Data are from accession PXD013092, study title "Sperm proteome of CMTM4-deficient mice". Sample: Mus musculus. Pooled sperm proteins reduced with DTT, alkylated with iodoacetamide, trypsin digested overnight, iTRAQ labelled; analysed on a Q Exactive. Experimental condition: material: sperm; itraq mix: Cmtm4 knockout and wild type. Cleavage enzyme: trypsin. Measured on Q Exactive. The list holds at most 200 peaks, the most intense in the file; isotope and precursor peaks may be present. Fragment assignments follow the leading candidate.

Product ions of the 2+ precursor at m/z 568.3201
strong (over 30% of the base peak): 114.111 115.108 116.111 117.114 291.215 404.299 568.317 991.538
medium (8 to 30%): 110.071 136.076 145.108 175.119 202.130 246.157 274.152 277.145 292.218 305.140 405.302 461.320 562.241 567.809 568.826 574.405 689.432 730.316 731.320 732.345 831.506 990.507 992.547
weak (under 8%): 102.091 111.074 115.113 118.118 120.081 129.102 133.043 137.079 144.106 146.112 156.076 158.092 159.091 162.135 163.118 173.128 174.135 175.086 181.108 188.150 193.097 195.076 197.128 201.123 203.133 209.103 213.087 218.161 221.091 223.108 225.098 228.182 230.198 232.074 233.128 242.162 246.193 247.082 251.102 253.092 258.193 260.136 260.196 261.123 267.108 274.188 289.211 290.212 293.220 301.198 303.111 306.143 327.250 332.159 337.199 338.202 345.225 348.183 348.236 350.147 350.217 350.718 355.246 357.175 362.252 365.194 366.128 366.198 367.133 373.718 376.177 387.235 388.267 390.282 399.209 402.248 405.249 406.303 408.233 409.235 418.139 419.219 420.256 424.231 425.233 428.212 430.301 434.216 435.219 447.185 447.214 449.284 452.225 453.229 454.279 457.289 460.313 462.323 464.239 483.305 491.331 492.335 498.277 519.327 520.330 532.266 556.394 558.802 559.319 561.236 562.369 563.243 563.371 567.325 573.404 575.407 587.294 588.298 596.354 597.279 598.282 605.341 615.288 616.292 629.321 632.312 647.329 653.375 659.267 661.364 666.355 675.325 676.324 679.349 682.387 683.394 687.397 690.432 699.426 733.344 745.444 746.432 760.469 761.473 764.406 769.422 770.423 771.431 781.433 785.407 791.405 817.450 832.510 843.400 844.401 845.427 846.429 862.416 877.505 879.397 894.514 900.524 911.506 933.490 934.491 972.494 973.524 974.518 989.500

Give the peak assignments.
116.111 -> reporter, 117.114 -> reporter, 114.111 -> reporter, 115.108 -> reporter, 291.215 -> y1, 404.299 -> y2, 574.405 -> y4, 562.241 -> b4, 145.108 -> intact tag, 405.302 -> y2 M+1, 461.320 -> y3, 305.140 -> b1, 831.506 -> y7, 277.145 -> a1, 292.218 -> y1 M+1, 732.345 -> b6, 689.432 -> y5, 563.243 -> b4 M+1, 760.469 -> y6, 447.214 -> b3, 115.113 -> reporter, 376.177 -> b2, 575.407 -> y4 M+1, 675.325 -> b5, 118.118 -> reporter M+1, 832.510 -> y7 M+1, 348.183 -> a2, 462.323 -> y3 M+1, 419.219 -> a3, 406.303 -> y2 M+2, 676.324 -> b5 M+1, 559.319 -> prec-H2O^2, 845.427 -> b7, 133.043 -> Imm-C(cam), 761.473 -> y6 M+1, 274.188 -> y1-NH3, 690.432 -> y5 M+1, 733.344 -> b6 M+1, 846.429 -> b7 M+1, 146.112 -> intact tag M+1, 293.220 -> y1 M+2, 556.394 -> y4-H2O, 357.175 -> int ADLG, 306.143 -> b1 M+1, 647.329 -> a5

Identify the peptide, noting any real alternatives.
  (itraq4)-C(cam)AADLGLK(itraq4), almost certain

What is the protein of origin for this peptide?
Adenosine 5'-monophosphoramidase HINT1 (Hint1, P70349), residues 84 to 91.

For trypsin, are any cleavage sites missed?
The peptide contains none.